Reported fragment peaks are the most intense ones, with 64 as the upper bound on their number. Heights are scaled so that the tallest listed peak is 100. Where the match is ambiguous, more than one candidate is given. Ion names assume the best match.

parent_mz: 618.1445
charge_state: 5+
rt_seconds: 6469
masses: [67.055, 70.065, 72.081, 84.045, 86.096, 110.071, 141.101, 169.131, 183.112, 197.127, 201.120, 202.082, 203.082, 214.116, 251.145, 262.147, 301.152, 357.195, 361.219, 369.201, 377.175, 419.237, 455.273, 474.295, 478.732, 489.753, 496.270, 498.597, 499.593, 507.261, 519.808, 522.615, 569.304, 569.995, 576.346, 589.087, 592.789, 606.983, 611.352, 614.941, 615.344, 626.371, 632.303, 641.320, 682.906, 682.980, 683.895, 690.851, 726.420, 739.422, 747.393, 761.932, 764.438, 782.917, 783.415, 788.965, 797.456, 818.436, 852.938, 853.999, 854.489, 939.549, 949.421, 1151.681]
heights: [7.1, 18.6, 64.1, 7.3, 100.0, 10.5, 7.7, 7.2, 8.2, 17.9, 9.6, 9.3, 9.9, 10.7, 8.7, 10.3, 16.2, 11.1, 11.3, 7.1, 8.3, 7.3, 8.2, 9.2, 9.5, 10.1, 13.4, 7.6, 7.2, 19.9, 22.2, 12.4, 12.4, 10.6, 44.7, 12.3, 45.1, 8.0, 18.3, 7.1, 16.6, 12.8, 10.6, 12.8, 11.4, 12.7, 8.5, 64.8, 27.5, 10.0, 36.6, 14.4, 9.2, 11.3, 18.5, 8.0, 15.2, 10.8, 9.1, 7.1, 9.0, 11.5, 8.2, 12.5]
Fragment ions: y2 +SR at 262.147, y3 +V at 361.219, y4 +L at 474.295, y5 +H at 611.352, y6 +Q at 739.422, y8 +SL at 939.549, y9++ +V at 519.808, y10 +I at 1151.681, y10++ at 576.346, y12++ +NV at 682.906, y13++ +S at 726.420, y14++ +A at 761.932, y15++ +A at 797.456, y16++ +L at 853.999, b6 at 507.261, b10++ at 478.732, b11+++ +I at 357.195, b12++ +D at 592.789, b13++ +P at 641.320, b14++ +V at 690.851, b15++ +L at 747.393, b15+++ at 498.597, b16++ +A at 782.917, b17++ +A at 818.436, b24+++ at 783.415, b13-H2O++ at 632.303, b18-H2O++ at 852.938, PV-CO internal at 169.131, PV internal at 197.127, SN internal at 202.082, NV internal at 214.116, P immonium at 70.065, V immonium at 72.081, Q-NH3 immonium at 84.045, L/I immonium at 86.096, H immonium at 110.071
Assignment: GGHAALPQHSIDPVLAASNVIVSLQHLVSR [0.99]
Modified residues: none; Molecular formula: C136H224N42O40; Cleavages seen: 18 of 29; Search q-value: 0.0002; Measured neutral mass: 3085.686 Da

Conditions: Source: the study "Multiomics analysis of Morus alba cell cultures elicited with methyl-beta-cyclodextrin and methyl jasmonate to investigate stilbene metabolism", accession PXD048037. Species sampled: Morus alba. Conditions of this sample: material: suspension culture cells; extract: total protein, phenol extraction, tryptic digest. Protein digestion was performed with trypsin. MS2 spectra: CID, acquired on 6550 iFunnel Q-TOF LC/MS.